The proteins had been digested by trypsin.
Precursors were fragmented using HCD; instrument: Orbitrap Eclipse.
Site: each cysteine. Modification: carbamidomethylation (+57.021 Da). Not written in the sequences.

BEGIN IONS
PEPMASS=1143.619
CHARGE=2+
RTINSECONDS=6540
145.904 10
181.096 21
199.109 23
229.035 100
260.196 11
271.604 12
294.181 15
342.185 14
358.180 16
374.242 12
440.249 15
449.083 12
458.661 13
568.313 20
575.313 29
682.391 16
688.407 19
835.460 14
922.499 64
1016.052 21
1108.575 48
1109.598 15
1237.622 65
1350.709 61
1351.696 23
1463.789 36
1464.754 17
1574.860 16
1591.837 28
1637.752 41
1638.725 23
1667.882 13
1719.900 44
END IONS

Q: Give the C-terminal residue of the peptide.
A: That is lysine (K).

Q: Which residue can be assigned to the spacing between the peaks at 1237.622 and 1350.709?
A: A residue mass of 113.084, that of leucine or isoleucine (L/I), matches the observed gap of 113.087.

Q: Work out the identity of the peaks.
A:
m/z 260.196: y2 +LK
m/z 374.242: y3 +N
m/z 575.313: y5 +NS
m/z 688.407: y6 +I
m/z 835.460: y7 +F
m/z 922.499: y8 +S
m/z 1108.575: y9 +W
m/z 1237.622: y10 +E
m/z 1350.709: y11 +L
m/z 1463.789: y12 +L
m/z 1591.837: y13 +Q
m/z 1719.900: y14 +Q
m/z 1016.052: y17 2+ +PTI
m/z 181.096: internal-PT-H2O
m/z 199.109: internal-PT
m/z 440.249: internal-PTIQ
m/z 568.313: internal-PTIQQ

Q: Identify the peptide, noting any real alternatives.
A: VGVPTIQQLLEWSFINSNLK, high, 90%

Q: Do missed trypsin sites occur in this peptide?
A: No missed sites.

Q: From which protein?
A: Ubiquitin carboxyl-terminal hydrolase CYLD (CYLD, Q9NQC7), residues 725 to 744.

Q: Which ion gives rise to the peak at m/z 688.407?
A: Peak m/z 688.407 -> y6: the last 6 residues (INSNLK), charge 1+.

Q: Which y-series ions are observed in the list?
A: y2, y3, y5, y6, y7, y8, y9, y10, y11, y12, y13, y14 and y17.